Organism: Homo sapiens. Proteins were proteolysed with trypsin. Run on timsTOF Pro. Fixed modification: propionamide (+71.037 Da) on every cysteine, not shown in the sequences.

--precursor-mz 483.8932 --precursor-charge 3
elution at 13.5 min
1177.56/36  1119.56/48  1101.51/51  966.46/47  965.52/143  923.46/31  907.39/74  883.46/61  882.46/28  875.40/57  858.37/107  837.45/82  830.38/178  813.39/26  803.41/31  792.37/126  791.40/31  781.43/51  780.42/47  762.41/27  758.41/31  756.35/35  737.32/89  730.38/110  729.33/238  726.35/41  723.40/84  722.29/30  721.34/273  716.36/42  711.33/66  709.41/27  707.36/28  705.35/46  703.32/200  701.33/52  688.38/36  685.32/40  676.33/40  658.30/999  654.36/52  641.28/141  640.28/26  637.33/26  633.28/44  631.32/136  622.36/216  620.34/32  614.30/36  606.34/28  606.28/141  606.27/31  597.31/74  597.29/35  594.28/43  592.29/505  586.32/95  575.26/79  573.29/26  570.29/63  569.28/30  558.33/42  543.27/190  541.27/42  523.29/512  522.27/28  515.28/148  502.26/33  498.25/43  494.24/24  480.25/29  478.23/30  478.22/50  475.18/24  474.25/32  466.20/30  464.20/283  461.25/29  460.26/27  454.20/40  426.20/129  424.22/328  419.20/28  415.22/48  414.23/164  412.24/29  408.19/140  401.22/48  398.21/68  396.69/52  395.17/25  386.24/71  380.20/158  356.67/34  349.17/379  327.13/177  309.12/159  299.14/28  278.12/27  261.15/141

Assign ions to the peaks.
y2+ +CR = 349.17, y3+ +D = 464.20, y4+ +K = 592.29, y5+ +E = 721.34, y6+ +A = 792.37, y6++ = 396.69, y7+ +D = 907.39, y7++ = 454.20, b3+ +RAW = 414.23, b4+ +E = 543.27, b5+ +D = 658.30, b6+ +A = 729.33, b7+ +E = 858.37, b9+ +KD = 1101.51, y4-NH3+ = 575.26, y5-H2O+ = 703.32, b5-H2O+ = 640.28, b5-NH3+ = 641.28, b6-H2O+ = 711.33, a3+ = 386.24, a4+ = 515.28, a6+ = 701.33, a7+ = 830.38, prec-NH3+++ = 478.22

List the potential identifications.
RAWEDAEKDCR
Posterior probability: 99%
Alternative assignments: n/a

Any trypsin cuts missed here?
The peptide has 2, after R1 and K8.

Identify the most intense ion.
The signal at m/z 658.30 corresponds to b5+, namely the first 5 residues (RAWED), charge 1+.